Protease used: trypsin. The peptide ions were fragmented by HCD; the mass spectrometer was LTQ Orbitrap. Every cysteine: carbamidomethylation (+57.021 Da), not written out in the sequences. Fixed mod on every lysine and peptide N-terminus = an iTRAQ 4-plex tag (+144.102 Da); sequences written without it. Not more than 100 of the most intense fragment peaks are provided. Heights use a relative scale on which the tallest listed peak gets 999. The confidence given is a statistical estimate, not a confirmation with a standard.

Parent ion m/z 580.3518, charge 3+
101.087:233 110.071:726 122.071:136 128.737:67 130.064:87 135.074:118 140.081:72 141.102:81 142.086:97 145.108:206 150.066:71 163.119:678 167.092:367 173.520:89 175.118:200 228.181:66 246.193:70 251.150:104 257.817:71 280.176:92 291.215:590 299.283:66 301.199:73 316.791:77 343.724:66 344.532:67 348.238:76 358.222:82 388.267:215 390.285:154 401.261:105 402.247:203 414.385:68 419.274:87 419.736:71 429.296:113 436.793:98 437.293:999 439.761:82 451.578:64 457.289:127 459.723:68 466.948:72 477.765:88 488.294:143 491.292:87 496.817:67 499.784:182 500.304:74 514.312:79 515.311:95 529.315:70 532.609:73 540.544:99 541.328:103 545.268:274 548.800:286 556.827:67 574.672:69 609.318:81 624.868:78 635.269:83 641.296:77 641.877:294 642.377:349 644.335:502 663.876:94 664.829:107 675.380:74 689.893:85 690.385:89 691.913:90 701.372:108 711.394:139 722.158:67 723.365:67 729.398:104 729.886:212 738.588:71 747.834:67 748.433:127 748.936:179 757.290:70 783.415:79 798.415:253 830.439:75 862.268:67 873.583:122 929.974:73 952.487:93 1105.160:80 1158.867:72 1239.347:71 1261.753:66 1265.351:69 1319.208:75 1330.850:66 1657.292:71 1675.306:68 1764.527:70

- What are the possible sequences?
  VNVGAGSHPNKVK (0.99)

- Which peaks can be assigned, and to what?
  {"437.293": "y5 2+", "110.071": "imm H", "291.215": "y1", "642.377": "b6", "641.877": "y10 2+", "748.936": "y12 2+ isotope", "390.285": "y2", "711.394": "b7-H2O", "748.433": "y12 2+", "457.289": "b3", "873.583": "y5", "429.296": "a3", "729.398": "b7", "358.222": "b2", "514.312": "b4", "675.380": "b11 2+", "574.672": "precursor-NH3 3+"}

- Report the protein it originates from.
  Filamin-A (FLNA, P21333), residues 761 to 773.

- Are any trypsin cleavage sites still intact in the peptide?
  1 altogether: after K11.

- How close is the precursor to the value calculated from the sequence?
  The theoretical value, m/z 580.3478, yields a relative error of +6.9 ppm.

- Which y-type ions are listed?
  y1, y2, y5, y10 and y12.